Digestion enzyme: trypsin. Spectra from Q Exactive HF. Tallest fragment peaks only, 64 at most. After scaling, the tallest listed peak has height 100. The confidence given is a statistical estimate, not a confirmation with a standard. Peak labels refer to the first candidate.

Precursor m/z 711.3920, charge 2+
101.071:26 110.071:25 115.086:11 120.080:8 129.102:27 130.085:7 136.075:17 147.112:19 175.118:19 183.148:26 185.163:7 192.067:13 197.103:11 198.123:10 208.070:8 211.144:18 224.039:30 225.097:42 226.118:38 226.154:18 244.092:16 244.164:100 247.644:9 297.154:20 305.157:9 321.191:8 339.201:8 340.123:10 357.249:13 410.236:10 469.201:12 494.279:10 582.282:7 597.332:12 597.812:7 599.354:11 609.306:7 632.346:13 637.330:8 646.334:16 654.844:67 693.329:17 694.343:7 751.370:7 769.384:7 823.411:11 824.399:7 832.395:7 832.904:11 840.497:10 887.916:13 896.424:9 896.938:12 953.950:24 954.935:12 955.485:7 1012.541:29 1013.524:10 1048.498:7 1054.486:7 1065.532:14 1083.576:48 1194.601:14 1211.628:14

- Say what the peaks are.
  * 147.112 = y1 +K
* 244.164 = y2 +P
* 357.249 = y3 +L
* 599.354 = y5 +NQ
* 840.497 = y7 +QL
* 1012.541 = y9 +GD
* 1083.576 = y10 +A
* 1211.628 = y11 +Q
* 654.844 = y12++ +P
* 211.144 = b2 +LP
* 339.201 = b3 +Q
* 410.236 = b4 +A
* 582.282 = b6 +GD
* 1065.532 = b10
* 129.102 = y1-H2O
* 130.085 = y1-NH3
* 226.154 = y2-H2O
* 1194.601 = y11-NH3
* 597.812 = y11-NH3++
* 646.334 = y12-NH3++
* 321.191 = b3-H2O
* 693.329 = b7-NH3
* 1048.498 = b10-NH3
* 183.148 = a2
* 198.123 = int PQ-CO
* 226.118 = int PQ
* 244.092 = int DQ
* 297.154 = int PQA
* 469.201 = int PQAGD
* 101.071 = Q immonium

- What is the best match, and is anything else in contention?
    LPQAGDQLNQLPK, 99%